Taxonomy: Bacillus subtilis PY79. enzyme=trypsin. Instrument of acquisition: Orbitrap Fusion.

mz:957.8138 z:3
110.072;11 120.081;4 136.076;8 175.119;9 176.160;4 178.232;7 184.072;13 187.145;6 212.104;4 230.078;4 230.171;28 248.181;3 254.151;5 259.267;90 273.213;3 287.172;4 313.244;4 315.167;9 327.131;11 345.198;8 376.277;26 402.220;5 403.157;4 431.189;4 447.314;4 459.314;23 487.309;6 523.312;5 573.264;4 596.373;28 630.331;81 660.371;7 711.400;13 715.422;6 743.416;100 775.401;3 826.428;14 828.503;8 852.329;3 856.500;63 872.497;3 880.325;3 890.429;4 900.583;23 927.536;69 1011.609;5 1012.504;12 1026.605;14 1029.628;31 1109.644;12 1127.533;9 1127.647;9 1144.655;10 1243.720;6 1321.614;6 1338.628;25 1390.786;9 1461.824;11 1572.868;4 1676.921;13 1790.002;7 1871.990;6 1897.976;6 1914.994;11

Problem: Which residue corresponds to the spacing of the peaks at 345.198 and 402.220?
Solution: The observed gap, 57.022, agrees with the residue mass of glycine (G), 57.021.

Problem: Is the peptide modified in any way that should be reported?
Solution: Yes, record a TMT 6/10/11-plex tag on the N-terminus, oxidation on M20 and a TMT 6/10/11-plex tag on K21.

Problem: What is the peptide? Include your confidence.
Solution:
  [+229.1629]-DGIDLIAVTINDPNDWDDHM[+15.9949]K[+229.1629] | 99%

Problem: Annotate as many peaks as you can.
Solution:
110.072 → immonium H
212.104 → internal PN
230.078 → internal ND
230.171 → tag ion
327.131 → internal NDP
345.198 → b1
376.277 → y1
402.220 → b2
459.314 → y2-CH4SO
487.309 → a3
523.312 → y2
596.373 → y3-CH4SO
630.331 → b4
660.371 → y3
711.400 → y4-CH4SO
715.422 → a5
743.416 → b5
775.401 → y4
826.428 → y5-CH4SO
828.503 → a6
856.500 → b6
890.429 → y5
927.536 → b7
1012.504 → y6-CH4SO
1026.605 → b8
1109.644 → b9-H2O
1127.533 → y7-CH4SO
1127.647 → b9
1338.628 → y9-CH4SO